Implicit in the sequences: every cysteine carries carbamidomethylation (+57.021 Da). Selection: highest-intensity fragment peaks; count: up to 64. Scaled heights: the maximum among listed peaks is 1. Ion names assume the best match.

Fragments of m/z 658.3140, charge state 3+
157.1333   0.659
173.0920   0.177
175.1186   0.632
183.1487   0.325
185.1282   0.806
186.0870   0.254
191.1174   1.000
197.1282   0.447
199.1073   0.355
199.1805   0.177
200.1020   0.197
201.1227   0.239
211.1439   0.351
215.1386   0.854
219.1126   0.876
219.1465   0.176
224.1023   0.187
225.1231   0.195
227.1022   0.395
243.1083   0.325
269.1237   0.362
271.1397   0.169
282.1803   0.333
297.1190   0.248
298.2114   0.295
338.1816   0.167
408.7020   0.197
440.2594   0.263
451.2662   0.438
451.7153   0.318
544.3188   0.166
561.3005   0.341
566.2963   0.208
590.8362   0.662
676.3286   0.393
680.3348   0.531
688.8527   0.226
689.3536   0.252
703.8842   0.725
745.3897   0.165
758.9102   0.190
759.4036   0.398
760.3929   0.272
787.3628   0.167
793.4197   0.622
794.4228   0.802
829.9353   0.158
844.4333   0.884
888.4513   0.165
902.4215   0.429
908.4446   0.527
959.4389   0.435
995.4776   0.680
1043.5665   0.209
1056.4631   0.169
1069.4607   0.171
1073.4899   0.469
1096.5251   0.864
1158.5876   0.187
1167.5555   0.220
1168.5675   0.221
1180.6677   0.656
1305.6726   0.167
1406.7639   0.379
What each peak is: 185.1282 is b2; 157.1333 is a2; 175.1186 is y1; 760.3929 is y7; 544.3188 is y5; 888.4513 is y8
Leading candidate: ALSGSYDDYIQTDAAINR (fairly confident, 90%)
Molecular formula: C84H129N23O32
Calculated monoisotopic mass: 1971.9174 Da
Source protein: Probable periplasmic serine endoprotease DegP-like (SPO1333, Q5LTS9)
Taxon: Ruegeria pomeroyi
Order taken from the database: A1-L2, S3-I10, T12-D13, A14-N17
Further peaks fit a co-eluting peptide: FATSDLNDLYR (2+), giving 219.1126 is b2; 338.1816 is y2; 451.2662 is y3; 566.2963 is y4; 680.3348 is y5; 793.4197 is y6; 908.4446 is y7; 995.4776 is y8; 1096.5251 is y9; 1167.5555 is y10

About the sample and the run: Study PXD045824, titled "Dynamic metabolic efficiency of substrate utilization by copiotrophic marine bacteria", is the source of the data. Species listed for the study: Alteromonas macleodii and Ruegeria pomeroyi DSS-3. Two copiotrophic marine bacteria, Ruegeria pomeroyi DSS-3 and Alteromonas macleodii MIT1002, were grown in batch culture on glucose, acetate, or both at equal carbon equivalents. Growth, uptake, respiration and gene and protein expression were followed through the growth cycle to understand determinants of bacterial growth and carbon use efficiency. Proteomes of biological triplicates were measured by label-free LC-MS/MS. The sample: strain: DSS-3; material: cells; medium: acetate. Digested with trypsin. Spectrometer: Orbitrap Fusion.